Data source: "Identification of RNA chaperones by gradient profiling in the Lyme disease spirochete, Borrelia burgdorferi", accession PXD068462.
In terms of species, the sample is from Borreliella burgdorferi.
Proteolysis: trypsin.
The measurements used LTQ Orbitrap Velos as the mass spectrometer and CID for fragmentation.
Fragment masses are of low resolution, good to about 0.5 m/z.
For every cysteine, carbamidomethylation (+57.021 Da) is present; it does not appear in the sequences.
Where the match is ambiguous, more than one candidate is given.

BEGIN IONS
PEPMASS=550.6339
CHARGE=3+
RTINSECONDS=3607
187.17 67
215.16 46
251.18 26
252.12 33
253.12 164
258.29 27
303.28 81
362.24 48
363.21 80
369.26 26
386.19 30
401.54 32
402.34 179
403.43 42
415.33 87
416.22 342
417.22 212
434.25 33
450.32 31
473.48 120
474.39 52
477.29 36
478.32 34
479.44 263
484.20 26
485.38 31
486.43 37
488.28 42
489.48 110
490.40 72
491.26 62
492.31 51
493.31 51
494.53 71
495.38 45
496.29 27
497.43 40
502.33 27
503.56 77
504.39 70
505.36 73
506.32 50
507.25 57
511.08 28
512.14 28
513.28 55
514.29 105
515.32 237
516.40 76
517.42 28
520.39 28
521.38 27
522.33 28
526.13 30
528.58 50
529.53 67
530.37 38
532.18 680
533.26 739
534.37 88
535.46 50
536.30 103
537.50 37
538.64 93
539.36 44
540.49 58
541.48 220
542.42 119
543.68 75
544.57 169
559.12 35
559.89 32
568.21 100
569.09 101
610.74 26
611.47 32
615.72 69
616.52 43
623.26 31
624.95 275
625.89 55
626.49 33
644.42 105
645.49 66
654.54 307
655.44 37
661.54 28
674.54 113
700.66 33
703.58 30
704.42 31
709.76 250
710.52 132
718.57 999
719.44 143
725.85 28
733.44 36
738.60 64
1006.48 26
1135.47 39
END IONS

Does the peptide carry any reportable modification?
None to report.

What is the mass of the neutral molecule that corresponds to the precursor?
(m/z − 1.00728) × 3 = 1648.880 Da.

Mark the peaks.
303.28 -> y2 | 402.34 -> y3 | 515.32 -> y4 | 644.42 -> y5 | 654.54 -> y11++ | 718.57 -> y12++ | 479.44 -> y12+++ | 215.16 -> b2 | 513.28 -> b5 | 1006.48 -> b9 | 1135.47 -> b10 | 568.21 -> b10++ | 624.95 -> b11++ | 674.54 -> b12++ | 187.17 -> a2 | 403.43 -> y3 iso1 | 516.40 -> y4 iso1

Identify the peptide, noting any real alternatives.
TLQGIKDSYELVQR
Estimated confidence: secure

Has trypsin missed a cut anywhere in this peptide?
Yes, 1; the enzyme did not cut after K6.

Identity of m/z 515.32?
You are looking at y4 at m/z 515.32, which corresponds to the last 4 residues (LVQR), charge 1+.

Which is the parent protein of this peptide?
Small ribosomal subunit protein uS2 (rpsB, O51149), residues 46 to 59.